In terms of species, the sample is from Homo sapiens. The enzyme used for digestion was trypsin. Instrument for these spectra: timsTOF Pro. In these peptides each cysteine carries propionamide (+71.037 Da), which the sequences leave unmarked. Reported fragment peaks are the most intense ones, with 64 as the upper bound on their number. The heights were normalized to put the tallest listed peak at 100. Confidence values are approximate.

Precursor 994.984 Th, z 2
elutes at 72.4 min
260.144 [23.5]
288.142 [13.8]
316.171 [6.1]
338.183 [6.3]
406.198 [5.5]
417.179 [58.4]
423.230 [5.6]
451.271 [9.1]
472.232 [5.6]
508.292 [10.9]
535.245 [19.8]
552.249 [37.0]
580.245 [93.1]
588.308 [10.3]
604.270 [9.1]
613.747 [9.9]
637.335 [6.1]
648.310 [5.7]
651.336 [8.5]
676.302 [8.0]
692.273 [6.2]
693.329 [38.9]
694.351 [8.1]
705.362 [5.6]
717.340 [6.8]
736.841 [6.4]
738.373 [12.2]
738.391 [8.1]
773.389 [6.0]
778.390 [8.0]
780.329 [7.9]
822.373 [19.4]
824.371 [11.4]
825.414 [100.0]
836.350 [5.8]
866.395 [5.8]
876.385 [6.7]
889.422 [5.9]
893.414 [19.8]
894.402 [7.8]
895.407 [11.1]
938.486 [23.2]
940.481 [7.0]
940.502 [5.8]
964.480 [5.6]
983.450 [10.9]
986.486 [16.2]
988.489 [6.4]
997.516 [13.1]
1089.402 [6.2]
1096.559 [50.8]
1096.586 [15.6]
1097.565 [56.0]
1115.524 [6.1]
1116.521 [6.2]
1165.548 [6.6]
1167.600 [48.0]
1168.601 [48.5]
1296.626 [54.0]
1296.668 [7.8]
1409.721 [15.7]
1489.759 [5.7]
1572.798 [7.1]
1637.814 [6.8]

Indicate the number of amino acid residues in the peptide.
A total of 17 residues.

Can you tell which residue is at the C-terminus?
R, arginine.

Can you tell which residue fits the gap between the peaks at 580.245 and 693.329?
Gap: 113.084 | Match: leucine or isoleucine (L/I) | Residue mass: 113.084

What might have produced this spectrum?
1. CIEYIEATGLSTEGIYR, probability 0.99

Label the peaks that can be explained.
ion	m/z
a2	260.144
b2	288.142
y2	338.183
internal IEY	406.198
b3	417.179
y3	451.271
y4	508.292
internal EYIE	535.245
a4	552.249
b4	580.245
y5	637.335
b5	693.329
y13^2+	705.362
y6	738.373
y14-NH3^2+	778.390
b6	822.373
y7	825.414
b7	893.414
y8	938.486
precursor-NH3^2+	986.486
y10	1096.559
y10 13C	1097.565
y11	1167.600
y11 13C	1168.601
y12	1296.626
y13	1409.721
y14	1572.798